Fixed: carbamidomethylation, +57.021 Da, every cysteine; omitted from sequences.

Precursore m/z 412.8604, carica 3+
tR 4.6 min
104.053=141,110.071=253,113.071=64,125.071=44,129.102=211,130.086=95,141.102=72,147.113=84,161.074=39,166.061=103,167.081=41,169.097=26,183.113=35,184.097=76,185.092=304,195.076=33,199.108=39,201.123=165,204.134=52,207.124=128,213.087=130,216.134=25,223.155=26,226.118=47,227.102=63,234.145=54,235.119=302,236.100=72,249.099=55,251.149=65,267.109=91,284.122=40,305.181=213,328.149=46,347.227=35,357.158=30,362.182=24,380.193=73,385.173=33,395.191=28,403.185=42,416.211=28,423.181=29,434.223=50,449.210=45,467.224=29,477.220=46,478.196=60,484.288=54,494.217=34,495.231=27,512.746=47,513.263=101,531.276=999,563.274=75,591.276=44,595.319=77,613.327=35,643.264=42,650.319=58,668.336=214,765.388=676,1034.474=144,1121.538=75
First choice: DPAGMPHPETGK (secure)
Molecular formula: C52H81N15O18S; Calculated monoisotopic mass: 1235.5605 Da; Precursor error: -0.9 ppm; Matched intensity: 71%; Bonds covered: 10 of 11; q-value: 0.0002; Precursor neutral mass: 1235.559 Da; Residues the ladder does not order: G4-M5
Annotation:
y5 531.276
y7 765.388
a2 185.092
int. PH 235.119
immonium H 110.071
y6 668.336
y3 305.181
y1-H2O 129.102
immonium M 104.053
b2 213.087
int. PH-CO 207.124
y5-H2O 513.263
y1-NH3 130.086
y1 147.113
y11 1121.538
int. PA-CO 141.102
int. PE 227.102
y6-H2O 650.319
y2 204.134
y4 434.223
y10++ 512.746
int. PAG 226.118
int. PET 328.149
b3 284.122
int. PE-CO 199.108
b2-H2O 195.076
int. PETG 385.173
int. PAGM 357.158
int. GMPH 423.181
y4-H2O 416.211
int. PA 169.097

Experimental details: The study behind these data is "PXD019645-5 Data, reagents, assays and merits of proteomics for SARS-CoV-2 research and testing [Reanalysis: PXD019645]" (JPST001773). Proteolysis was carried out with trypsin. Measurements were performed with Orbitrap Fusion Lumos as the instrument.